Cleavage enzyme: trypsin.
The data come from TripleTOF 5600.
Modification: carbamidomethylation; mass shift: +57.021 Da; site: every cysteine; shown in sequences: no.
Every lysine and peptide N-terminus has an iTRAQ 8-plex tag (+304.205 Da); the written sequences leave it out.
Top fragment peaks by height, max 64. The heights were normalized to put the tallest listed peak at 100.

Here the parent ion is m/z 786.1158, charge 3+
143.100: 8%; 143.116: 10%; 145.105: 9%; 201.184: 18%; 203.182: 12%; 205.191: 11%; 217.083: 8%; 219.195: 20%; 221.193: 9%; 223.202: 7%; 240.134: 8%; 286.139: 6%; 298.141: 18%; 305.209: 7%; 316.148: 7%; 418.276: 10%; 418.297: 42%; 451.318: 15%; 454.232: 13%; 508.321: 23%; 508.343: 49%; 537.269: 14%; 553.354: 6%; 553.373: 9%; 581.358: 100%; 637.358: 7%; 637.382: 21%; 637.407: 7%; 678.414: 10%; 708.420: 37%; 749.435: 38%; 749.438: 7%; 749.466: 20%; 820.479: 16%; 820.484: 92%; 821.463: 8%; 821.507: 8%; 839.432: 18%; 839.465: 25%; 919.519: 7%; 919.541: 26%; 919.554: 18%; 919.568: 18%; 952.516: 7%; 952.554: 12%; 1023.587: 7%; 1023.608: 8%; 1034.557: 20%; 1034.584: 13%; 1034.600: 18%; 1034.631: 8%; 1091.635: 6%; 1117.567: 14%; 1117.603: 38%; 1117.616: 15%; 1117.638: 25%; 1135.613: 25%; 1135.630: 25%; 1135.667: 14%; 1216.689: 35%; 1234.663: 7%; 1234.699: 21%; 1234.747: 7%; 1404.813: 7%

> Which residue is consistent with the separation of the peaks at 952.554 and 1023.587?
The step is 71.033; alanine (A) has residue mass 71.037 and matches it.

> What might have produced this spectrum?
LYPAAVDTVVAIMAEGK, 99%

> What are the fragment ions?
581.358 is b(2), 820.484 is b(5), 508.343 is y(2), 418.297 is b(1), 708.420 is y(4), 1216.689 is b(9)-H2O, 1135.630 is b(8), 839.465 is y(5), 637.382 is y(3), 1234.699 is b(9), 298.141 is internal-VDT-H2O, 919.554 is b(6), 1117.616 is b(8)-H2O, 451.318 is y(1), 454.232 is internal-PAAVD, 1034.584 is b(7), 952.554 is y(6), 678.414 is b(3), 553.373 is a(2), 821.463 is y(5)-H2O, 217.083 is internal-DT, 240.134 is internal-PAA, 1023.587 is y(7), 316.148 is internal-VDT, 749.438 is b(4), 1404.813 is b(11), 286.139 is internal-AVD

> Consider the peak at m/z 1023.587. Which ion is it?
The m/z 1023.587 peak is y(7), meaning the last 7 residues (AIMAEGK), charge 1+.

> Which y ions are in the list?
y1, y2, y3, y4, y5, y6 and y7.

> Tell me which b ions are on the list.
b1, b2, b3, b4, b5, b6, b7, b8, b9 and b11.

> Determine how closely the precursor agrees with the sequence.
A theoretical m/z of 786.1184 puts the error at -3.3 ppm.